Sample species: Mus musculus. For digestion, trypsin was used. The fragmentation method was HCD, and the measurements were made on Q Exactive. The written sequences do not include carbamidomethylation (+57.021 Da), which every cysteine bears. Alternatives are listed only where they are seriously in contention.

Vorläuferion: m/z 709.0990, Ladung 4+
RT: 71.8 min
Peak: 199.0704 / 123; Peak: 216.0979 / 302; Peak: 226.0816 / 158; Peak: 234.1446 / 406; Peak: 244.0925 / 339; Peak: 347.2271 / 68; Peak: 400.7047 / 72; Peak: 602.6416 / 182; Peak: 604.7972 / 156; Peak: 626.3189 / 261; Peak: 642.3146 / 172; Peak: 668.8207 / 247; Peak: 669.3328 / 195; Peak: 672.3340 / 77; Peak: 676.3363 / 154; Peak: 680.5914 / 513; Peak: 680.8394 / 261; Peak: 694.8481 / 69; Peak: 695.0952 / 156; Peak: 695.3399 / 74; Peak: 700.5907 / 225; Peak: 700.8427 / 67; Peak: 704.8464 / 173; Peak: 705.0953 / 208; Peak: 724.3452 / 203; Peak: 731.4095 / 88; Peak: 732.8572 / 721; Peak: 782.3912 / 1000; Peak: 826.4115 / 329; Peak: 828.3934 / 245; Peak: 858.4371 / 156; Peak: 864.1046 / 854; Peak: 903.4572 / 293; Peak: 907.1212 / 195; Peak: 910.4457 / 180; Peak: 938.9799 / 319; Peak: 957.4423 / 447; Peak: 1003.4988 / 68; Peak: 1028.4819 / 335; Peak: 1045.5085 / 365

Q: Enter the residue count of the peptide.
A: Number of residues: 22.

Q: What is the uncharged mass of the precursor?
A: Multiplying (m/z − 1.00728) by 4 gives a neutral mass of 2832.367 Da.

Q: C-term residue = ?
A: Lysine, i.e. K.

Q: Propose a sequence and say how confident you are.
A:
1) NEIREWEAK(gg)VQQGERDFEQISK [0.99]

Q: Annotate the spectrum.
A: y13++ = 782.3912, y20+++ = 864.1046, y12++ = 732.8572, y21++++ = 680.5914, b7 = 957.4423, y2 = 234.1446, b2 = 244.0925, b8 = 1028.4819, y19+++ = 826.4115, y15++ = 938.9799, a2 = 216.0979, y14++ = 903.4572, y21++++ isotope = 680.8394, y15+++ = 626.3189, y11++ = 668.8207, b6 = 828.3934, p-NH3++++ isotope = 705.0953, y12-NH3++ = 724.3452, y16+++ = 669.3328, y21+++ = 907.1212, y14+++ = 602.6416, p-NH3++++ = 704.8464, b5 = 642.3146, b2-H2O = 226.0816, y10++ = 604.7972, b10-H2O++ = 676.3363, y3 = 347.2271, y16++ = 1003.4988